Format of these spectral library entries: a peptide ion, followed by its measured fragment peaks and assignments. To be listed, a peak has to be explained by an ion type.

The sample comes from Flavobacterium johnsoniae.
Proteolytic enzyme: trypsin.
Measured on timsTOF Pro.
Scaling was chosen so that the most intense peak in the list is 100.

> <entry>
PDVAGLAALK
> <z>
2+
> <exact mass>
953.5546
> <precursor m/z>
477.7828
ProductMz & I & Ion \\
213.088 & 14 & b2 \\
242.151 & 4 & internal AGL \\
312.155 & 26 & b3 \\
331.236 & 16 & y3 \\
383.198 & 14 & b4 \\
402.273 & 20 & y4 \\
440.221 & 6 & b5 \\
515.349 & 7 & y5 \\
525.307 & 15 & a6 \\
553.299 & 11 & b6 \\
572.377 & 80 & y6 \\
606.325 & 5 & b7-H2O \\
624.334 & 21 & b7 \\
643.414 & 100 & y7 \\
667.377 & 3 & a8 \\
677.362 & 3 & b8-H2O \\
695.374 & 24 & b8 \\
742.482 & 98 & y8 \\
857.510 & 100 & y9 \\
954.560 & 86 & precursor \\
$$$$
Confidence in the match: 99%